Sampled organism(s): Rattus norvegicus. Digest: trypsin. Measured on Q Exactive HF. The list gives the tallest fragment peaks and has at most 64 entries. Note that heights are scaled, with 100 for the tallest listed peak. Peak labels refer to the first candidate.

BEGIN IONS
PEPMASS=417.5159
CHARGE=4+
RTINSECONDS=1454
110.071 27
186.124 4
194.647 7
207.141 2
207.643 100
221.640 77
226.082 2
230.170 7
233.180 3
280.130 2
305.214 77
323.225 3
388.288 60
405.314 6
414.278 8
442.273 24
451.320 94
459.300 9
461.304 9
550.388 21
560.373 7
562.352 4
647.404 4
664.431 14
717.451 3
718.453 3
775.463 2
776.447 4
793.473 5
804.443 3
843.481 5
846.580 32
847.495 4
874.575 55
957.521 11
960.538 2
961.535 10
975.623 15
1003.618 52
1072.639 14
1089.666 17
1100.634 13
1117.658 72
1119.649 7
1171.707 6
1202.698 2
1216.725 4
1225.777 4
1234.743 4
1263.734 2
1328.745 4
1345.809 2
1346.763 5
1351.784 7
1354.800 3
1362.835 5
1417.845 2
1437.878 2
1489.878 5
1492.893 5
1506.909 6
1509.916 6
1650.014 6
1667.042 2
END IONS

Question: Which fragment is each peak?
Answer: [(451.320, "y1 +K[TMTpro]"), (793.473, "y5"), (1225.777, "y6 +K[TMTpro]"), (442.273, "b1 +[TMTpro]-H"), (221.640, "b1^2"), (874.575, "b2 +K[TMTpro]"), (1216.725, "b6"), (775.463, "y5-H2O"), (776.447, "y5-NH3"), (414.278, "a1"), (846.580, "a2"), (1667.042, "p"), (110.071, "immonium H"), (305.214, "cleaved tag")]

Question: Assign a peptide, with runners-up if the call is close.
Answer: {"[TMTpro]-HK[TMTpro]SSAPK[TMTpro]": "very likely"}

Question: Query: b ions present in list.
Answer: b1, b2 and b6.

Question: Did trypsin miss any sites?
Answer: The enzyme failed to cut after K2, giving a count of 1.

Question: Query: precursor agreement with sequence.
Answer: The theoretical m/z is 417.5160, which gives an error of -0.2 ppm.